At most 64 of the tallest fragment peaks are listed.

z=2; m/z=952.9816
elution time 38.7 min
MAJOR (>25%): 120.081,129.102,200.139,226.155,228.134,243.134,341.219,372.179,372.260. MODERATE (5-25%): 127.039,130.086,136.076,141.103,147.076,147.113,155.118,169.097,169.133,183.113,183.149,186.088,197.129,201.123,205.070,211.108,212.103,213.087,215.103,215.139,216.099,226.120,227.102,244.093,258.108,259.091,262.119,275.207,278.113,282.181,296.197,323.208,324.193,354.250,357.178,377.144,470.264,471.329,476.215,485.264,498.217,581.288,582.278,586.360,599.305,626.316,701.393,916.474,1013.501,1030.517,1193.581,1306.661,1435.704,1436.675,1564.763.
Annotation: 129.102: y1-H2O, 130.086: y1-NH3, 136.076: imm Y, 147.113: y1, 169.133: int VP-CO, 197.129: int VP, 200.139: a2, 211.108: b2-NH3, 215.103: int DV, 215.139: int LE-CO, 216.099: int SQ, 226.155: int PK, 228.134: b2, 243.134: int LE, 244.093: int QD, 259.091: int EE, 275.207: y2, 278.113: int YN, 323.208: b3-H2O, 324.193: b3-NH3, 341.219: b3, 354.250: y3-H2O, 372.179: int LEE, 372.260: y3, 470.264: b4, 471.329: y4, 485.264: int LLEE, 581.288: b5-H2O, 582.278: b5-NH3, 586.360: y5, 599.305: b5, 916.474: y8, 1013.501: y9-NH3, 1030.517: y9, 1193.581: y10, 1306.661: y11, 1435.704: y12, 1564.763: y13
ID: NLLEELYNSQDDVPKK (0.99)
PTMs: none; Molecular formula: C83H133N21O30; Monoisotopic mass: 1903.9527 Da; Measured neutral mass: 1903.949 Da; Specificity: one end was not made by the enzyme; Order not shown by the fragments: N1-L2, S9-D11

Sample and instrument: Sample conditions: organism: Alternaria alternata; material: resting conidia. Enzyme used for proteolysis: trypsin. Spectra were acquired on Q Exactive.